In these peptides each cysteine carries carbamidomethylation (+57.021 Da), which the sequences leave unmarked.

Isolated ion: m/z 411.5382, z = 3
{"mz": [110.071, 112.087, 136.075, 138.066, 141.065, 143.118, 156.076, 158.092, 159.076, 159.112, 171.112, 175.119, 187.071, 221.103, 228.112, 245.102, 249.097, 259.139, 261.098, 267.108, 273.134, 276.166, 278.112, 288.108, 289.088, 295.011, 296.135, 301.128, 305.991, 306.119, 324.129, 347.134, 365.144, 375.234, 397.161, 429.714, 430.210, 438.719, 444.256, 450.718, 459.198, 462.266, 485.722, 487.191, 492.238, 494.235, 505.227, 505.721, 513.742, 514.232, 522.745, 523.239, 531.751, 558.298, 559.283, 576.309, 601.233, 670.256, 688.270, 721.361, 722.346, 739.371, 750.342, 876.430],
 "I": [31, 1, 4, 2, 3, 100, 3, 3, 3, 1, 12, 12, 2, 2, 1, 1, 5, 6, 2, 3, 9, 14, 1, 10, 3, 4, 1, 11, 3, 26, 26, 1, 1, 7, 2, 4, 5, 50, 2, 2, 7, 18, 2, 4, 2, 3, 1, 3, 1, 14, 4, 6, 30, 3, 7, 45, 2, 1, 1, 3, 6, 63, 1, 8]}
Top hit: GLGEHYNSVTR
Confidence in the match: 0.99
Modifications: none; Chemical formula: C52H81N17O18; Mass error: -1.4 ppm; Explained intensity: 87%; Backbone bonds with an ion: 8 of 10; Protein match: Deubiquitinase OTUD6B (OTUD6B, Q8N6M0); Measured neutral mass: 1231.593 Da; Residues whose order the peaks leave open: G1-L2, G3-E4
Fragment matches:
143.12,a2
739.37,y6
438.72,y7(2+)
576.31,y5
110.07,H immonium
531.75,y9(2+)
324.13,int(GEH)
306.12,int(GEH-H2O)
462.27,y4
276.17,y2
171.11,b2
175.12,y1
301.13,int(HY)
273.13,int(HY-CO)
876.43,y7
375.23,y3
559.28,y5-NH3
259.14,y2-NH3
722.35,y6-NH3
523.24,y9-NH3(2+)
249.10,int(EH-H2O)
522.75,y9-H2O(2+)
487.19,int(GEHY)
136.08,Y immonium
429.71,y7-H2O(2+)
494.24,b5
267.11,int(EH)
159.08,int(GE-CO)
158.09,y1-NH3
721.36,y6-H2O
558.30,y5-H2O
187.07,int(GE)
444.26,y4-H2O
278.11,int(YN)
347.13,int(YNS-H2O)
112.09,R-NH3 immonium
365.14,int(YNS)

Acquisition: Species sampled: Homo sapiens. Spectra were acquired by HCD fragmentation.